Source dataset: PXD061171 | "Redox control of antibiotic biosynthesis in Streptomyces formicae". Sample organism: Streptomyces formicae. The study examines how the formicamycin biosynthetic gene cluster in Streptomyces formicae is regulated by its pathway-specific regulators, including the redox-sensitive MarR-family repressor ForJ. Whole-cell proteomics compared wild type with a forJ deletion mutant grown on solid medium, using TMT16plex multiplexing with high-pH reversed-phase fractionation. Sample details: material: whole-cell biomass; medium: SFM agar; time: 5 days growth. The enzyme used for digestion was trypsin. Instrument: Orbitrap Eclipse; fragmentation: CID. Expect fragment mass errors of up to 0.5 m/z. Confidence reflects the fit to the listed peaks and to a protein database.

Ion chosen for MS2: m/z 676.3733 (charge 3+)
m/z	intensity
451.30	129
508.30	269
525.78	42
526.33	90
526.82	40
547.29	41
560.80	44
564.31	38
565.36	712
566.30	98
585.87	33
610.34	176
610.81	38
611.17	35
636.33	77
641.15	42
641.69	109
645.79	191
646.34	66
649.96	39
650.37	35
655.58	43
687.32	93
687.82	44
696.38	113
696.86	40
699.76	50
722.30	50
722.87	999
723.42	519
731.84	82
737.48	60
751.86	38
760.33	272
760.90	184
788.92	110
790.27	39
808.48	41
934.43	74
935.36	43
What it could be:
1. [+304.2071]-DGSIEGAWVATAGGK[+304.2071] | almost certain
Mods: a TMTpro tag on the N-terminus and a TMTpro tag on K15; Chemical formula: C77[13C]14H145N19[15N]4O28; Theoretical neutral mass: 2026.0980 Da; Intensity explained: 69%; Cleavages seen: 9 of 14; From protein: Putative membrane protein (KY5_4427c, A0A291QDB9); Observed mass: 2026.098 Da
Peak labels: y1 (451.30) | y2 (508.30) | b8^2 (560.80) | b3 (564.31) | y3 (565.36) | y3 M+1 (566.30) | b9^2 (610.34) | y4 (636.33) | b10^2 (645.79) | b11-H2O^2 (687.32) | b11^2 (696.38) | b12-H2O^2 (722.87) | b12^2 (731.84) | y5 (737.48) | b13^2 (760.33) | b14^2 (788.92) | y6 (808.48) | b7 (934.43) | b7 M+1 (935.36)